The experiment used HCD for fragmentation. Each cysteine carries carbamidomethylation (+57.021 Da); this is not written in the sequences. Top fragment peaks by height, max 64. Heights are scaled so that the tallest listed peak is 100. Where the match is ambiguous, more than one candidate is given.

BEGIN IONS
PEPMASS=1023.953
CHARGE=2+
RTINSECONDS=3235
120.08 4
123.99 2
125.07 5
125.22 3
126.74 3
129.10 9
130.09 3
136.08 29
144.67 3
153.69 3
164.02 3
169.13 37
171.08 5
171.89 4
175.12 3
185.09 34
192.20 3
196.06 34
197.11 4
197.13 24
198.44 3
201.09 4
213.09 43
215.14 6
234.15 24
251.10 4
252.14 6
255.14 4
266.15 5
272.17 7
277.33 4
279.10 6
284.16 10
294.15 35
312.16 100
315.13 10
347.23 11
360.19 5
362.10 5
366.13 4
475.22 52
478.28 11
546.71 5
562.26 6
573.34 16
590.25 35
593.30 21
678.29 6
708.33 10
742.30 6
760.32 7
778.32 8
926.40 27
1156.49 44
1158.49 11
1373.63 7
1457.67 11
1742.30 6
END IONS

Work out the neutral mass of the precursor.
The value is 2045.891 Da, the product of (m/z − 1.00728) and 2.

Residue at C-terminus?
Lysine, written K.

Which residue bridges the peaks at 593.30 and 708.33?
Here the gap is 115.03, a match for aspartate (D) with its residue mass of 115.03.

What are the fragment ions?
234.15 [y2 +SK], 347.23 [y3 +L], 478.28 [y4 +M], 593.30 [y5 +D], 708.33 [y6 +D], 926.40 [y8 +SM], 1156.49 [y10 +TE], 1457.67 [y13 +STI], 213.09 [b2 +DP], 312.16 [b3 +V], 475.22 [b4 +Y], 590.25 [b5 +D], 778.32 [b7 +ST], 129.10 [y1-H2O], 130.09 [y1-NH3], 294.15 [b3-H2O], 760.32 [b7-H2O], 185.09 [a2], 284.16 [a3], 562.26 [a5], 169.13 [internal-PV-CO], 197.13 [internal-PV], 215.14 [internal-TI], 251.10 [internal-YD-CO], 279.10 [internal-YD], 362.10 [internal-MDD], 366.13 [internal-YDS], 136.08 [Y immonium]

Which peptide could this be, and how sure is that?
DPVYDSTITESMDDMLSK 99%

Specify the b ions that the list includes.
b2, b3, b4, b5 and b7.